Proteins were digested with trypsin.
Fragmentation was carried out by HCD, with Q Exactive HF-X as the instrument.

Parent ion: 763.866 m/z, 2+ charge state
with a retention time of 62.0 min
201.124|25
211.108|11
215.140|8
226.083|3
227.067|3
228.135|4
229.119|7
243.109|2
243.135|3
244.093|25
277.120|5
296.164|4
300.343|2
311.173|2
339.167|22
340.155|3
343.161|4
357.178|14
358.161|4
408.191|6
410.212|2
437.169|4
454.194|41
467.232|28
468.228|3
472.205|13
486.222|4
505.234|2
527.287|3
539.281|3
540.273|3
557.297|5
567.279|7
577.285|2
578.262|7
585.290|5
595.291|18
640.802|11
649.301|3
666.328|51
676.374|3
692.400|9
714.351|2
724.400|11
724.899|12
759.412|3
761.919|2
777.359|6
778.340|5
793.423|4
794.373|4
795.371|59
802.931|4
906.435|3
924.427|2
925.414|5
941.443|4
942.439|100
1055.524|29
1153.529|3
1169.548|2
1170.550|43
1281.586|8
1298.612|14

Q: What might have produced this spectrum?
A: EVQDLFEAQGNDR(+6.02) - 99%

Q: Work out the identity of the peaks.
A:
942.439 → y(8)
795.371 → y(7)
666.328 → y(6)
1170.550 → y(10)
454.194 → b(4)-H2O
1055.524 → y(9)
467.232 → y(4)
201.124 → a(2)
244.093 → int QD
339.167 → b(3)-H2O
595.291 → y(5)
1298.612 → y(11)
357.178 → b(3)
472.205 → b(4)
211.108 → b(2)-H2O
640.802 → y(11)-H2O^2
1281.586 → y(11)-NH3
578.262 → y(5)-NH3
229.119 → b(2)
567.279 → b(5)-H2O
777.359 → y(7)-H2O
925.414 → y(8)-NH3
585.290 → b(5)
557.297 → a(5)
277.120 → int FE
778.340 → y(7)-NH3
343.161 → int VQD
228.135 → int VQ
296.164 → y(2)
649.301 → y(6)-NH3
1153.529 → y(10)-NH3
340.155 → b(3)-NH3
505.234 → int DLFE
924.427 → y(8)-H2O
577.285 → y(5)-H2O
714.351 → b(6)-H2O
410.212 → y(3)

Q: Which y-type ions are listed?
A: y2, y3, y4, y5, y6, y7, y8, y9, y10 and y11.

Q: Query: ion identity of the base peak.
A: m/z 942.439, ion y(8), the last 8 residues (FEAQGNDR), charge 1+.

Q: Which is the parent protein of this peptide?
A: Protein unc-45 homolog A (UNC45A, Q9H3U1), residues 807 to 819.

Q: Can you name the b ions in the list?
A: b2, b3, b4 and b5.